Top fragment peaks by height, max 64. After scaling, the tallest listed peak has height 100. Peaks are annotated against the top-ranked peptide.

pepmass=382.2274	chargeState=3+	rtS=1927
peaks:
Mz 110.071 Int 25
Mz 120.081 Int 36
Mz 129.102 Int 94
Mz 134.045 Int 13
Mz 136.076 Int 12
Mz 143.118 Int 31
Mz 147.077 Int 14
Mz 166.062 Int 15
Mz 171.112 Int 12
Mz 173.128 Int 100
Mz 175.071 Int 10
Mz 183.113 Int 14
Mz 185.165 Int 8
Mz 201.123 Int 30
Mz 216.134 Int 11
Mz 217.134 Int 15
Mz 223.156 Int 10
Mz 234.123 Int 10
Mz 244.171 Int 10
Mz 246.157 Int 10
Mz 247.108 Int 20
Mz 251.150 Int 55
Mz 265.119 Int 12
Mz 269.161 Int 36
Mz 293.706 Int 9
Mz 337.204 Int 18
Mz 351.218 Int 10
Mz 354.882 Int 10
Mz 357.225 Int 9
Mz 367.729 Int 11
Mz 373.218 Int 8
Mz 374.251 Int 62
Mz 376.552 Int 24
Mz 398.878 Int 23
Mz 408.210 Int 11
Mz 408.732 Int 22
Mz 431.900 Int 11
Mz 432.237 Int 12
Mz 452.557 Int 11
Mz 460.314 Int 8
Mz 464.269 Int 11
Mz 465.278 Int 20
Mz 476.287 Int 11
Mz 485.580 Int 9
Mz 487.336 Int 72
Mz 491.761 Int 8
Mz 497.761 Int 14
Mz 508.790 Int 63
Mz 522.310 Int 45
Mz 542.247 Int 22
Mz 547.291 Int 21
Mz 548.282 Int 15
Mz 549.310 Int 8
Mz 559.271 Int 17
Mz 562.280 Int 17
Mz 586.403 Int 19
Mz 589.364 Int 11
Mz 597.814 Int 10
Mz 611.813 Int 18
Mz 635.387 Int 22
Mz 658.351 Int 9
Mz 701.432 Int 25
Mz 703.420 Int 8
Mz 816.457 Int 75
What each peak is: {"246.157": "y2", "374.251": "y3", "487.336": "y4", "244.171": "y4^2+", "586.403": "y5", "293.706": "y5^2+", "701.432": "y6", "351.218": "y6^2+", "816.457": "y7", "408.732": "y7^2+", "465.278": "y8^2+", "508.790": "y9^2+", "216.134": "b2", "559.271": "b5", "357.225": "y3-NH3", "542.247": "b5-NH3", "376.552": "precursor-NH3^3+"}
Top hit: KSLDDVIKRA 0.99
Calculated mass: 1143.6612 Da
Precursor mass error: -0.7 ppm
Intensity explained: 34%
Cleavages seen: 8 of 9
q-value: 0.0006
From protein: Aldehyde dehydrogenase 1A1 (ALDH1A1, P00352)
Taxon: Homo sapiens
Observed mass: 1143.660 Da
Stretches of unproven order: R9-A10

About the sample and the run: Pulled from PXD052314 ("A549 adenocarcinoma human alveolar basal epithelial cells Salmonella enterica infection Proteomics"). The study covers Escherichia coli and Homo sapiens. Conditions of this sample: strain: A549; material: cells. Sample preparation did not include digestion with a protease. For these measurements the instrument was Orbitrap Exploris 480 and fragmentation was done by HCD.